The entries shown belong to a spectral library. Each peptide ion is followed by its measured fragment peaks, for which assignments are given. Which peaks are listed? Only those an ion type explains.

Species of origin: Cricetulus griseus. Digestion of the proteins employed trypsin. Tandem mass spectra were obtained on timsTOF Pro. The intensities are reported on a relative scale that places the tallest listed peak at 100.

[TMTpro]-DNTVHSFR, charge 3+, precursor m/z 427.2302
110.07 100 imm H
120.08 72 imm F
175.12 7 y1
305.21 2 intact tag
322.19 1 y2
409.22 8 y3
420.24 14 b1
506.29 4 a2
529.25 2 y4-17
534.28 6 b2
546.28 5 y4
607.34 1 a3
635.33 2 b3
645.35 3 y5
Estimated probability: 99%